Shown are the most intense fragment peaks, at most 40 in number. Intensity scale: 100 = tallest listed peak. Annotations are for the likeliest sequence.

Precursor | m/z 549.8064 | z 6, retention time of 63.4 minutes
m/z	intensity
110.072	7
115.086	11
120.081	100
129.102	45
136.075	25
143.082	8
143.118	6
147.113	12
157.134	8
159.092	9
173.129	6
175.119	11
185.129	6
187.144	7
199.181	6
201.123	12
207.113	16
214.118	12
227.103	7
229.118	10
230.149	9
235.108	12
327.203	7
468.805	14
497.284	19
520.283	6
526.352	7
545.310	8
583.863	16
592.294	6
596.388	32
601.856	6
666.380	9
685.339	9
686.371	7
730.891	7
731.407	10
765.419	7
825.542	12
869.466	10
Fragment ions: y1 147.113, y5 596.388, y7 825.542, y9 2+ 526.352, y10 2+ 583.863, b15 2+ 869.466, y1-H2O 129.102, a2 143.118, int TKP 327.203, imm H 110.072, imm F 120.081
Peptide: IGILHENFQTLKVEDNFEDIITKPPVRK
Confidence: low, 60%

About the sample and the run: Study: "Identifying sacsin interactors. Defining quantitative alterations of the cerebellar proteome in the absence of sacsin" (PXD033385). Organisms in this study: Homo sapiens and Mus musculus. enzyme=trypsin. How were the ions fragmented? By HCD.